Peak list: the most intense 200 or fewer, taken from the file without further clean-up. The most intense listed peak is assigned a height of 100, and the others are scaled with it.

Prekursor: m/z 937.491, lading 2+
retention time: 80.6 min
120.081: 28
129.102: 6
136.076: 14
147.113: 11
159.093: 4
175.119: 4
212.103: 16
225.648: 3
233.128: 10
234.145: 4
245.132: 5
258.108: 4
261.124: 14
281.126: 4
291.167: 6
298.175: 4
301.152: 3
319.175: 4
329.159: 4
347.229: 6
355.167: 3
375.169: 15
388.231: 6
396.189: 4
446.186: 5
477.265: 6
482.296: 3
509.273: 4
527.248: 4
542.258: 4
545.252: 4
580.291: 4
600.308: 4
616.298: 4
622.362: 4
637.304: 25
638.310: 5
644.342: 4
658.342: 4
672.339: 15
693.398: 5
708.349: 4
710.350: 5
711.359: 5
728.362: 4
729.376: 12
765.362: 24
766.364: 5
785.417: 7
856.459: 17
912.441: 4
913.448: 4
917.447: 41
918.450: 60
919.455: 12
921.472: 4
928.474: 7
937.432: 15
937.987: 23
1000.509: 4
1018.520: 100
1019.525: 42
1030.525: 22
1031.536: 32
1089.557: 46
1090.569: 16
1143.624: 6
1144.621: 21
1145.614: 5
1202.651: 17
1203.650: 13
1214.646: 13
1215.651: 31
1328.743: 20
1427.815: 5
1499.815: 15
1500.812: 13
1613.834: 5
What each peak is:
ion	m/z
y1	147.113
y2	234.145
y3	291.167
y5	477.265
y9	921.472
y10	1018.520
y11	1089.557
y12	1202.651
y15	1499.815
y16	1613.834
b2	261.124
b3	375.169
b6	672.339
b7	785.417
b8	856.459
y1-H2O	129.102
y10-H2O	1000.509
a2	233.128
a6	644.342
parent-H2O++	928.474
PN internal	212.103
PSL internal	298.175
PNPS internal	396.189
PSLIA internal	482.296
PNPSL internal	509.273
PPEFA internal	542.258
imm. F	120.081
imm. Y	136.076
y10 iso1	1019.525
y11 iso1	1090.569
y12 iso1	1203.650
y15 iso1	1500.812
Best match: YPNPSLIAPPEFASVGSK (0.99)
Calculated mass: 1872.9622 Da
Precursor neutral mass: 1872.967 Da
Order not shown by the fragments: Y1-P2, P4-L6, P10-A13, S14-V15

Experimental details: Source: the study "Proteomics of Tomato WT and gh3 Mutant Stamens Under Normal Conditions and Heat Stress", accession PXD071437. Sampled organism(s): Solanum lycopersicum. Stamens ground, lysed in SDT buffer, FASP tryptic digestion, nano-UPLC coupled to Q Exactive Plus orbitrap mass spectrometer. The sample: strain: Micro-Tom; material: stamens from 10 mm floral buds. The enzyme used for digestion was trypsin.